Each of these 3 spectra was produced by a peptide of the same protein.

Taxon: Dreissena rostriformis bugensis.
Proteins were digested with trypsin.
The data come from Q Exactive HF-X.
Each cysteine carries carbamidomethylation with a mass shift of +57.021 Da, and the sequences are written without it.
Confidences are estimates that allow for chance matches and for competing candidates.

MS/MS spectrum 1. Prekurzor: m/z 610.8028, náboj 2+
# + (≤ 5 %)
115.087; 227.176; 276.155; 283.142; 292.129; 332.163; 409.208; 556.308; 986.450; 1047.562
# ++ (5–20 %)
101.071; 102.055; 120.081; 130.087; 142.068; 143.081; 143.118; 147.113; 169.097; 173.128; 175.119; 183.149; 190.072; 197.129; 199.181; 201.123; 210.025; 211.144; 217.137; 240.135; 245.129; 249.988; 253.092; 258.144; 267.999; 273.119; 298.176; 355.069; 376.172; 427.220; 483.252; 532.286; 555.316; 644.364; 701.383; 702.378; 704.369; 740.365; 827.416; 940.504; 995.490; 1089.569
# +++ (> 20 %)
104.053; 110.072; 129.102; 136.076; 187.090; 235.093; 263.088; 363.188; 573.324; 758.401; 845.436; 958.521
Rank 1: MMLSGGAPLSEK [0.99]
Labelled peaks:
102.055 → imm E
104.053 → imm M
129.102 → y1-H2O
130.087 → y1-NH3
147.113 → y1
169.097 → internal AP
173.128 → internal LS-CO
183.149 → internal PL-CO
201.123 → internal LS
211.144 → internal PL
217.137 → internal ML-CO
235.093 → a2
245.129 → internal ML
258.144 → y2-H2O
263.088 → b2
273.119 → internal SGGA
276.155 → y2
283.142 → internal GGAP
298.176 → internal PLS
332.163 → internal MLS
363.188 → y3
376.172 → b3
427.220 → internal PLSE
555.316 → y5-H2O
573.324 → y5
644.364 → y6
701.383 → y7
758.401 → y8
845.436 → y9
940.504 → y10-H2O
958.521 → y10
1089.569 → y11

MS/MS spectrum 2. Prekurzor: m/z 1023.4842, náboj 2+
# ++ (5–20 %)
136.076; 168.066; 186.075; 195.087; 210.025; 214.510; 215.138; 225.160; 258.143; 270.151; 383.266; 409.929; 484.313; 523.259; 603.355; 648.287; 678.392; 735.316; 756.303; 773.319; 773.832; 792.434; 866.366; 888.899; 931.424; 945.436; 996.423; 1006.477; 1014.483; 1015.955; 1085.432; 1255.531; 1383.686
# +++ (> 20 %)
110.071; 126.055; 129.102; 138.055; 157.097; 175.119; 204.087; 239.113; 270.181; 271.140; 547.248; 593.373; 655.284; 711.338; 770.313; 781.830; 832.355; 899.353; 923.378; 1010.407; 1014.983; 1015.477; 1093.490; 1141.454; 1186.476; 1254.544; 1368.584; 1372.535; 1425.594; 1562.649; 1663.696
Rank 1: GVIITHGNLMSGMSGQCQR [0.99]
Labelled peaks:
110.071 → imm H
129.102 → a2
157.097 → b2
175.119 → y1
195.087 → internal HG
215.138 → internal IT
239.113 → internal TH
270.181 → b3
383.266 → b4
484.313 → b5
603.355 → b6-H2O
648.287 → y5
678.392 → b7
735.316 → y6
773.319 → y14-NH3++
781.830 → y14++
792.434 → b8
832.355 → y15++
866.366 → y7
888.899 → y16++
923.378 → y8
945.436 → y17++
1010.407 → y9
1014.483 → p-H2O++
1014.983 → p-NH3++
1015.477 → p-NH3++ isotope
1141.454 → y10
1254.544 → y11
1368.584 → y12
1425.594 → y13
1562.649 → y14
1663.696 → y15

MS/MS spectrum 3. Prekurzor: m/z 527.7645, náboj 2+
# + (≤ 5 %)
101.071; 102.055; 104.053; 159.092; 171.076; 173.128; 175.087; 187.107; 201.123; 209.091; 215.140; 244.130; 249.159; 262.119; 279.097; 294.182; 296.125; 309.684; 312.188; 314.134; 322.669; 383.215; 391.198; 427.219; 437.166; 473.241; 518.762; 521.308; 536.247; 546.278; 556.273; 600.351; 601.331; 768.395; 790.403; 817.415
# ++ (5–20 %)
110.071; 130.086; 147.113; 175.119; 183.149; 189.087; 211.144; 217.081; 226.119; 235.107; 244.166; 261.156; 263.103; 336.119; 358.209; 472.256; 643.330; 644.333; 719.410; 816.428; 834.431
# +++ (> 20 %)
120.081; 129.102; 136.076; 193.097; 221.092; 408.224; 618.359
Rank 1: GYDTPLFNK [0.99]
Labelled peaks:
120.081 → imm F
129.102 → y1-H2O
130.086 → y1-NH3
136.076 → imm Y
147.113 → y1
183.149 → internal PL-CO
189.087 → internal DT-CO
193.097 → a2
211.144 → internal PL
217.081 → internal DT
221.092 → b2
244.130 → y2-NH3
261.156 → y2
262.119 → internal FN
279.097 → internal YD
296.125 → internal DTP-H2O
309.684 → y5++
314.134 → internal DTP
336.119 → b3
391.198 → y3-NH3
408.224 → y3
427.219 → internal DTPL
437.166 → b4
472.256 → internal PLFN
518.762 → p-H2O++
521.308 → y4
601.331 → y5-NH3
618.359 → y5
719.410 → y6
816.428 → y7-H2O
817.415 → y7-NH3
834.431 → y7

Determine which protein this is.
long-chain-fatty-acid--CoA ligase (DPMN_141813, A0A9D4GAP9, Dreissena polymorpha).

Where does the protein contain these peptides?
GVIITHGNLMSGMSGQCQR (287-305), GYDTPLFNK (414-422), MMLSGGAPLSEK (438-449).

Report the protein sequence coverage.
40 of 711 residues (6%).